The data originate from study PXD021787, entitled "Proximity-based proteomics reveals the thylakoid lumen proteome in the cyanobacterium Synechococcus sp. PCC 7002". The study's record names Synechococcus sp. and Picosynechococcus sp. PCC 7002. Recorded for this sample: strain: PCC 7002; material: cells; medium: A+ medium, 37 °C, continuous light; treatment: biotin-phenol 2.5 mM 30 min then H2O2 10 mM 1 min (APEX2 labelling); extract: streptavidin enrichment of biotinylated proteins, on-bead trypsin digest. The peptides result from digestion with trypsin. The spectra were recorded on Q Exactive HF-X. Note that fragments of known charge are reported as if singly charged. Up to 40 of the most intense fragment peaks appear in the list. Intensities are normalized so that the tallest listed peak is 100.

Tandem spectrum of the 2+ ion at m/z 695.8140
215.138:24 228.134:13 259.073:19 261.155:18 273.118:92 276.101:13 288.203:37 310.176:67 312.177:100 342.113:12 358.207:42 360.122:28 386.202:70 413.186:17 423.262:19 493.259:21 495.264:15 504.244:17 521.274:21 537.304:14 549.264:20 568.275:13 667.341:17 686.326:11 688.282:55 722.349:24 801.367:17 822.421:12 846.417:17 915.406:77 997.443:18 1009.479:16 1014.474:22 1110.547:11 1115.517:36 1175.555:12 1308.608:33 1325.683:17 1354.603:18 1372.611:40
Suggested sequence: QM(+15.99)NVTITC(+57.02)DHR [90%]
Modified residues: oxidation on M2 and carbamidomethylation on C8; Elemental formula: C54H91N19O20S2; Matched intensity: 23%; Cleavages seen: 4 of 10; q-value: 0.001; Protein match: Dihydrolipoamide acetyltransferase component of pyruvate dehydrogenase complex (L3556_11780, A0ABT6F170)
Assignments:
* 312.177 = y2
* 688.282 = y5
* 801.367 = y6
* 1115.517 = y9
* 276.101 = b2
* 549.264 = y9-H2O^2+
* 259.073 = b2-NH3